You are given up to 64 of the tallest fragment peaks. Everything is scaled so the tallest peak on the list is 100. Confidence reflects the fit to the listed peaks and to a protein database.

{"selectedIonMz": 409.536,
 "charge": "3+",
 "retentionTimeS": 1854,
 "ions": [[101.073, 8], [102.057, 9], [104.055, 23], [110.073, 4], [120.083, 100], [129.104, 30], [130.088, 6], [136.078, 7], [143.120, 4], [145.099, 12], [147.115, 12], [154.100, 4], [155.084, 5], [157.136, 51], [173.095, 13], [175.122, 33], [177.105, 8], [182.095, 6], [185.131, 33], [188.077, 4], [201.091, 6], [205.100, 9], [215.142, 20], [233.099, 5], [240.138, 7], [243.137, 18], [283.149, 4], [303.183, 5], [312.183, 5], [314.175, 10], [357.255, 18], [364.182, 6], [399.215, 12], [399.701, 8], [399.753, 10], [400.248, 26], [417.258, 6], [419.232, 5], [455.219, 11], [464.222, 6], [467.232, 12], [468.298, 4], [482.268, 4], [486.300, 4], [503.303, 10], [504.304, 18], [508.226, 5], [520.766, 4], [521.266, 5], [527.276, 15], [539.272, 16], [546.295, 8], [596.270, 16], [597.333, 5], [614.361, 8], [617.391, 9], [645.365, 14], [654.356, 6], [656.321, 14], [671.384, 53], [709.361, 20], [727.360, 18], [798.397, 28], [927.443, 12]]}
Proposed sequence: MEEKLEYER
Assignment confidence: confident
PTMs: none | Formula: C52H83N13O19S | Calculated monoisotopic mass: 1225.5649 Da | Matched intensity: 17% | Bond coverage: 5 of 8 | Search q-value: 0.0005 | Protein: GTPase HflX (hflX, A0A7Z8D020) | Observed mass: 1225.586 Da
Explained peaks: 175.12 is y1, 467.23 is y3, 596.27 is y4, 709.36 is y5, 419.23 is y6^2, 539.27 is y8-18^2, 233.10 is a2, 102.06 is immonium E, 104.06 is immonium M, 136.08 is immonium Y
Likely co-fragmented peptide: IALEAAEQSHR/3 at m/z 408.89, with 185.13 is b2, 312.18 is y2, 399.22 is y3, 527.28 is y4, 656.32 is y5, 727.36 is y6, 798.40 is y7, 927.44 is y8

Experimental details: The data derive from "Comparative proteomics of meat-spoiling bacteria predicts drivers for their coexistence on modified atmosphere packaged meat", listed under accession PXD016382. Recorded for this sample: material: bacterial cells; medium: meat simulation medium; time: exponential growth phase. Digestion of the proteins employed trypsin. Data were collected with HCD fragmentation on Q Exactive HF-X.